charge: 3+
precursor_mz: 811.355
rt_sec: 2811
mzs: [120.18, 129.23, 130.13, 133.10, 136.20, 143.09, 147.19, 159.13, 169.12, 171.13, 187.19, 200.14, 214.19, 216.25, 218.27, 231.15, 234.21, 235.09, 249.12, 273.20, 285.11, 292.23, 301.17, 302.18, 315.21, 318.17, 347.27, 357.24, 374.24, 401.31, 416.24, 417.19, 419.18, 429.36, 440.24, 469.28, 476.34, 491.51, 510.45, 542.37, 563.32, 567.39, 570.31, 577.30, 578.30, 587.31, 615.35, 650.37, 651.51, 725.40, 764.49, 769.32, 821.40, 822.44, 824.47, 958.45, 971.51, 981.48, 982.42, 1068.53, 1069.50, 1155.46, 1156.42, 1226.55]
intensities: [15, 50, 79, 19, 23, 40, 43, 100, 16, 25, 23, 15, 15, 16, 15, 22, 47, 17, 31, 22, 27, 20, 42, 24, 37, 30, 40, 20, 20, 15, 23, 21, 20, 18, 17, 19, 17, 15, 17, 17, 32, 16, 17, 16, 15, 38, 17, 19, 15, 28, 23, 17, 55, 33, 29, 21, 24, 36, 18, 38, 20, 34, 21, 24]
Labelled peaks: y1-NH3 = 130.13 | a2 = 143.09 | y1 = 147.19 | Imm-W = 159.13 | b2 = 171.13 | y2-H2O = 216.25 | y2 = 234.21 | b3 = 318.17 | y3 = 347.27 | b4 = 419.18 | y4 = 476.34 | y9++ = 491.51 | y5 = 563.32 | a5 = 577.30 | b5-H2O = 587.31 | y6 = 650.37 | y7 or y14++ = 764.49 | y8 = 821.40 | y8 M+1 = 822.44 | y9 = 981.48 | y9 M+1 = 982.42 | y10 = 1068.53 | y10 M+1 = 1069.50 | y11 = 1155.46 | y11 M+1 = 1156.42 | y12 = 1226.55
Peptide: GLM[+15.9949]TWSVNWDASSC[+57.0215]GNSSELSK
Reliability: almost certain
Modified residues: oxidation on M3 and carbamidomethylation on C14; Molecular formula: C101H154N28O38S2; Matched intensity: 52%; Cleavages seen: 14 of 21; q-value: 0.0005

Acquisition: Species: Flavobacterium sp. 316. Sample details: strain: DSM2064 (UW101); treatment: phosphate replete; dose: 1.4 mM KH2PO4; medium: Minimal A medium with glucose. Proteins were proteolysed with trypsin. Run on Orbitrap Fusion ETD. Expect fragment mass errors of up to 0.5 m/z.